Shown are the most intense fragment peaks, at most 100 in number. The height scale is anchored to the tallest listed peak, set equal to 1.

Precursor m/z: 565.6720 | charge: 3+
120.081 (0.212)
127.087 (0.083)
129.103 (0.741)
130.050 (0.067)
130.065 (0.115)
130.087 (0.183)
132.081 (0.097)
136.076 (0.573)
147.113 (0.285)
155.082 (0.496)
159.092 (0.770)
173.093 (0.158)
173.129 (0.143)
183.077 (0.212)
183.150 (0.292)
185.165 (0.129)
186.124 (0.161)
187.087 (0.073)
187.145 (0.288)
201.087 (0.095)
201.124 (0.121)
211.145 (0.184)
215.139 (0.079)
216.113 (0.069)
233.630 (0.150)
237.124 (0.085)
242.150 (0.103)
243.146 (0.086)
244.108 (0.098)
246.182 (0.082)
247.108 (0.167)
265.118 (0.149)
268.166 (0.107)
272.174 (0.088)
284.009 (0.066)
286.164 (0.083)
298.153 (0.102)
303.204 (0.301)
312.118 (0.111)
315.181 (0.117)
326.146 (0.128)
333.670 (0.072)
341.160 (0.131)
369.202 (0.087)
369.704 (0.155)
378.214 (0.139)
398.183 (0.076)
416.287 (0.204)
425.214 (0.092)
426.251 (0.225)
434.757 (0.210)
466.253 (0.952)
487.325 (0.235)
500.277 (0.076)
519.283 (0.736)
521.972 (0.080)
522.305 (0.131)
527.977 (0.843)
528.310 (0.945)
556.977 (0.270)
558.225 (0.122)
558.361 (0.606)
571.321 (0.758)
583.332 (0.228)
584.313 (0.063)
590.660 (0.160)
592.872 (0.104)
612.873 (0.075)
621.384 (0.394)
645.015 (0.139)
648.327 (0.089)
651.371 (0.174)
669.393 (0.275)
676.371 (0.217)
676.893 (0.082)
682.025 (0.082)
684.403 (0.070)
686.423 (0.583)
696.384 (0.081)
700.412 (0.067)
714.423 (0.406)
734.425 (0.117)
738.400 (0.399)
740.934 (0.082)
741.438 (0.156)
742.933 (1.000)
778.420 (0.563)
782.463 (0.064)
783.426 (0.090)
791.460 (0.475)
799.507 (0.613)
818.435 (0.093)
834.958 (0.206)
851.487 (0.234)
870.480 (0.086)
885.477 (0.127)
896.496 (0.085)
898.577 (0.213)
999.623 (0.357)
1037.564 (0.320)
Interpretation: LPGWGGKTVLQAALGVK (99%)
Modified residues: none; Matched intensity: 47%; Measured neutral mass: 1693.994 Da; Residues the ladder does not order: G6-K7
Fragment ions: y(1) at 147.113 | y(2) at 246.182 | y(3) at 303.204 | y(4) at 416.287 | y(5) at 487.325 | y(6) at 558.361 | y(7) at 686.423 | y(8) at 799.507 | y(9) at 898.577 | y(10) at 999.623 | y(12)++ at 592.872 | y(13)++ at 621.384 | y(14)++ at 714.423 | y(15)++ at 742.933 | y(16)++ at 791.460 | y(16)+++ at 527.977 | b(2) at 211.145 | b(3) at 268.166 | b(7) at 696.384 | b(9) at 896.496 | y(1)-H2O at 129.103 | y(1)-NH3 at 130.087 | y(7)-NH3 at 669.393 | y(13)-NH3++ at 612.873 | y(15)-NH3++ at 734.425 | a(2) at 183.150 | internal ALG at 242.150 | internal GGK at 243.146 | internal PGW at 341.160 | internal PGWG at 398.183 | immonium W at 159.092 | y(16)+++ isotope at 528.310

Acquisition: Sample source (organism): Homo sapiens. For digestion, trypsin was used. Fragmentation technique: HCD.